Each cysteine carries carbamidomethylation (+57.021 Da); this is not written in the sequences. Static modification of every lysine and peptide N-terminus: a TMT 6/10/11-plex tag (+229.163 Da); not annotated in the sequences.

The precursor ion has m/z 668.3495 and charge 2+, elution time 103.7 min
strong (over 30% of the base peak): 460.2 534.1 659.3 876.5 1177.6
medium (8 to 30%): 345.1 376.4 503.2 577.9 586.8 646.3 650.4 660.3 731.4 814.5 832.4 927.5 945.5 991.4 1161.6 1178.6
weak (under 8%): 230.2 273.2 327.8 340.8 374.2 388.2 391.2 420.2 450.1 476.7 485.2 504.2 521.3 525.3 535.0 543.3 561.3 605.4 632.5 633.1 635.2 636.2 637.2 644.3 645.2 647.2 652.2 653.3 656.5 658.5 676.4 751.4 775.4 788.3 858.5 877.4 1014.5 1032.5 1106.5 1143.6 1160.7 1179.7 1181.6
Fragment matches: b1 = 345.1; y3-NH3 = 374.2; y7++ = 388.2; y3 = 391.2; b2 = 460.2; y4 = 504.2; b3-H2O = 543.3; b3 = 561.3; y5 = 605.4; p-H2O++ = 659.3; b4 = 660.3; y6 = 676.4; b5 = 731.4; y7 = 775.4; b6-H2O = 814.5; b6 = 832.4; y8-H2O = 858.5; y8 = 876.5; y8 isotope = 877.4; b7-H2O = 927.5; b7 = 945.5; y9 = 991.4; b8-H2O = 1014.5; b8 = 1032.5; b9-H2O = 1143.6; b9 = 1161.6
Peptide: DDTVATLSER
Match confidence: secure, 99%
Modified residues: only the fixed ones | Elemental formula: C52[13C]4H95N14[15N]O22 | Precursor error: -2.7 ppm | Explained intensity: 47% | Backbone bonds with an ion: 9 of 9 | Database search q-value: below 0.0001 | Protein: Trifunctional purine biosynthetic protein adenosine-3 (Gart, A6JLG8) | Protein's organism: Rattus norvegicus | Measured neutral mass: 1334.684 Da | Order taken from the database: none

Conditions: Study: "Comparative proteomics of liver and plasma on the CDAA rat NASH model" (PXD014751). The material is from Rattus norvegicus. Recorded for this sample: strain: Han Wistar (RjHan:WI); time: 12 weeks on diet; diet: CDAA and CSAA animals mixed in one TMT plex. enzyme=trypsin. Fragmentation by CID; spectra measured on Orbitrap Fusion Lumos. Fragments were measured at unit resolution, so match them within 0.5 m/z.